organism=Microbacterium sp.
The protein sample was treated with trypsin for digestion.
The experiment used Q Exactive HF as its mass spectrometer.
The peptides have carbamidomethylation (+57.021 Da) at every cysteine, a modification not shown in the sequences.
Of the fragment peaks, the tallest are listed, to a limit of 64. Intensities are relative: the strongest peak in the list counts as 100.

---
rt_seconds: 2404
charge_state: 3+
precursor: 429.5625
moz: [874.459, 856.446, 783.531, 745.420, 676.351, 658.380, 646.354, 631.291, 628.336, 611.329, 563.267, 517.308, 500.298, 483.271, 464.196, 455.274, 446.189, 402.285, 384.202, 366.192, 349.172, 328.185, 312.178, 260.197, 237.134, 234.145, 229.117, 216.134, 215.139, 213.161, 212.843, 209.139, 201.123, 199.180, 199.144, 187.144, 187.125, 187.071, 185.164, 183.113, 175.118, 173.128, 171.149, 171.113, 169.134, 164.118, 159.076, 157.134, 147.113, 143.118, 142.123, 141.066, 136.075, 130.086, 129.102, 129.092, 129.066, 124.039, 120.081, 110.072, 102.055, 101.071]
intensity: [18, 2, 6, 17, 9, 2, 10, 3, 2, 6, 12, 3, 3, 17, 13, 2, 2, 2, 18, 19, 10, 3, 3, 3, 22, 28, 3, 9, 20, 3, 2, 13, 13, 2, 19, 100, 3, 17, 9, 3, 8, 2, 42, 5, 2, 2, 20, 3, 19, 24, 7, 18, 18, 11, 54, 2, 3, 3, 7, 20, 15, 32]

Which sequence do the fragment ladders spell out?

The precursor sits at m/z 429.5625 with charge 3+, so the neutral mass is 1285.666 Da.

y ladder from the C-terminus, baseline water + proton = 19.018:
y1 147.113: +128.095 = K
y2 234.145: +87.032 = S
y3 349.172: +115.027 = D
y4 464.196: +115.024 = D
y5 563.267: +99.071 = V
y6 676.351: +113.084 = L/I
Mass difference, last y ion to MH+: 610.32 = an unread stretch

Reading the b ions from the N-terminus, with a proton (1.007) as the start:
b2 237.134: +236.127 = a mass that would fit H + V
b3 384.202: +147.068 = F
b4 483.271: +99.069 = V
b5 611.329: +128.058 = Q

That gives [236.127 Da]FVQLVDDSK; these steps do not settle the rest. L stands for leucine or isoleucine, which have the same mass.

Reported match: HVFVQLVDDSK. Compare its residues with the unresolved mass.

HV weighs 236.127, for the gap of 236.127.
The peptide's calculated mass is 1285.667 Da.

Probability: 99%
Identified fragments: 129.102 = y1-H2O; 101.071 = immonium Q; 234.145 = y2; 237.134 = b2; 110.072 = immonium H; 366.192 = b3-H2O; 147.113 = y1; 384.202 = b3; 483.271 = b4; 464.196 = y4; 209.139 = a2; 563.267 = y5; 130.086 = y1-NH3; 349.172 = y3; 216.134 = y2-H2O; 676.351 = y6; 120.081 = immonium F; 611.329 = b5; 328.185 = internal LVD; 455.274 = a4; 446.189 = y4-H2O
Probably co-isolated: TIVVEVEDRVK/3 at m/z 429.58, with 215.139 = b2; 402.285 = y3; 517.308 = y4; 646.354 = y5; 745.420 = y6; 874.459 = y7